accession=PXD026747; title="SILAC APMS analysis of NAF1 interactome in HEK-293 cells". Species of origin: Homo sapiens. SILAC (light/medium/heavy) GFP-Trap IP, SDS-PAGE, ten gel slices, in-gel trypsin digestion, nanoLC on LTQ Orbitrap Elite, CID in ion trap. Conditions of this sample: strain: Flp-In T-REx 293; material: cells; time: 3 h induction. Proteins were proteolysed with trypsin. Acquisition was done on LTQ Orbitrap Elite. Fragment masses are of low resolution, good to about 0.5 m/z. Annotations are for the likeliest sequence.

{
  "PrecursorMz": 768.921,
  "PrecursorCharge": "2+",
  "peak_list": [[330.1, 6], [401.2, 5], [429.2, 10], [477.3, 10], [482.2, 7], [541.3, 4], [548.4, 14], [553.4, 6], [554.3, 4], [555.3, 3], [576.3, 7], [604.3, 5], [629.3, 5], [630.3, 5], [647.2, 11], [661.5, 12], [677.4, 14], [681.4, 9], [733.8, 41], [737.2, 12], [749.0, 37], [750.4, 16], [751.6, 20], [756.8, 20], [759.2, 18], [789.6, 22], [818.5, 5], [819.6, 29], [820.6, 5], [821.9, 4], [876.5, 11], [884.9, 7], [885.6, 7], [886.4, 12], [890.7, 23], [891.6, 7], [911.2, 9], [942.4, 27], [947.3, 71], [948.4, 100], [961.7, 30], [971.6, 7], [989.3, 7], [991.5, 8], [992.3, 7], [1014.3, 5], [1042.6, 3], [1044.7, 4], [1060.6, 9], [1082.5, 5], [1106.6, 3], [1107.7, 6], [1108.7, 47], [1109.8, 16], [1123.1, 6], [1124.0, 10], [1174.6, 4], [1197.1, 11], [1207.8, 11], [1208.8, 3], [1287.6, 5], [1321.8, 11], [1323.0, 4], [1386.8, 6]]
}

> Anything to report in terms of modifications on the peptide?
Yes. Present: oxidation on M5 and a SILAC label on K15.

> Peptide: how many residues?
It contains 15 residues.

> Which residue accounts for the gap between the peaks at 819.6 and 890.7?
The interval measures 71.1 and matches alanine (A), residue mass 71.0.

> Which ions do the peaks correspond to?
y4	477.3
y5	548.4
y6	661.5
y8	819.6
y9	890.7
y10	961.7
y11	1108.7
y12	1207.8
y12²⁺	604.3
y13	1321.8
b3	330.1
b4	429.2
b5	576.3
b6	647.2
b8	789.6
b9	876.5
b11	1060.6
b12	1174.6
b13	1287.6
b14	1386.8
b6-H2O	629.3
b10-H2O	971.6
b11-H2O	1042.6
a4	401.2
y8+i	820.6
y9+i	891.6
y11+i	1109.8
y12+i	1208.8
y13+i	1323.0

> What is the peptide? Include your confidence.
SQNVM(+15.99)AAASIANIVK(+4.03), probability 0.99